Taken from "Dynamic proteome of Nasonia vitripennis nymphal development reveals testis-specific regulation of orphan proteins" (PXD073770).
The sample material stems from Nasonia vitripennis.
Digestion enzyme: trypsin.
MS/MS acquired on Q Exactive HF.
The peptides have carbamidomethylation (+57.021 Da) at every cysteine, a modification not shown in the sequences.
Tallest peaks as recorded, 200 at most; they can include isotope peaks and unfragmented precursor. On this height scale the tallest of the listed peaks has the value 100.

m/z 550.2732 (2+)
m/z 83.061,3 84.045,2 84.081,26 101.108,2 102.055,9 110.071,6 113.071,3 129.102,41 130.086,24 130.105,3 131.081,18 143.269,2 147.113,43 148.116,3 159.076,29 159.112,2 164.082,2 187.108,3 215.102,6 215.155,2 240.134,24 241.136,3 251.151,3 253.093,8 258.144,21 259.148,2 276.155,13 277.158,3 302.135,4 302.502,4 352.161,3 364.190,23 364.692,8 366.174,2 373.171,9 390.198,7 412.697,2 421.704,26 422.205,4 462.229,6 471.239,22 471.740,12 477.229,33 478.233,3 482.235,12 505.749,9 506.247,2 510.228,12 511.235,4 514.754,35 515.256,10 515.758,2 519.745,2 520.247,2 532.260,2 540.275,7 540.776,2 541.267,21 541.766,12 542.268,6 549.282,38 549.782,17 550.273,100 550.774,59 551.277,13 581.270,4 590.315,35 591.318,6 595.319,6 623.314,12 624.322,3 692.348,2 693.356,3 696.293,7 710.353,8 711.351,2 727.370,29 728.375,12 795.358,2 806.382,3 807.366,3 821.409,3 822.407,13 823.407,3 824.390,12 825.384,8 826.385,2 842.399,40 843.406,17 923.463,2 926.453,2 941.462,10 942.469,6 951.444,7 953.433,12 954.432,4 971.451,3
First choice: ASVDHLSNEK 0.99
Mods: none
Calculated monoisotopic mass: 1098.5306 Da
Error: +1.2 ppm
Matched intensity: 87%
Order not shown by the fragments: none
Fragment matches: immonium E-H2O 84.045 | immonium K-NH3 84.081 | immonium K 101.108 | immonium E 102.055 | immonium H 110.071 | y1-H2O 129.102 | y1-NH3 130.086 | y1-H2O M+1 130.105 | a2 131.081 | y1 147.113 | y1 M+1 148.116 | b2 159.076 | internal-SV-CO 159.112 | internal-SV 187.108 | internal-VD 215.102 | b3-H2O 240.134 | b3-H2O M+1 241.136 | internal-HL 251.151 | internal-DH 253.093 | b3 258.144 | b3 M+1 259.148 | y2 276.155 | y2 M+1 277.158 | internal-SVD 302.135 | internal-VDH 352.161 | y6(2+) 364.190 | y6(2+) M+1 364.692 | internal-DHL 366.174 | b4 373.171 | y3 390.198 | b8(2+) 412.697 | y7(2+) 421.704 | y7(2+) M+1 422.205 | y8-H2O(2+) 462.229 | y8(2+) 471.239 | y8(2+) M+1 471.740 | y4 477.229 | y4 M+1 478.233 | a5 482.235 | y9-H2O(2+) 505.749 | y9-H2O(2+) M+1 506.247 | b5 510.228 | b5 M+1 511.235 | y9(2+) 514.754 | y9(2+) M+1 515.256 | y9(2+) M+2 515.758 | parent-H2O(2+) 541.267 | parent-H2O(2+) M+1 541.766 | parent-H2O(2+) M+2 542.268 | parent(2+) 550.273 | parent(2+) M+1 550.774 | parent(2+) M+2 551.277 | y5 590.315 | y5 M+1 591.318 | a6 595.319 | b6 623.314 | b6 M+1 624.322 | b7 710.353 | b7 M+1 711.351 | y6 727.370 | y6 M+1 728.375 | b8-H2O 806.382 | b8-NH3 807.366 | b8 824.390 | y7 842.399 | y7 M+1 843.406 | y8-H2O 923.463 | y8 941.462 | y8 M+1 942.469 | b9 953.433 | b9 M+1 954.432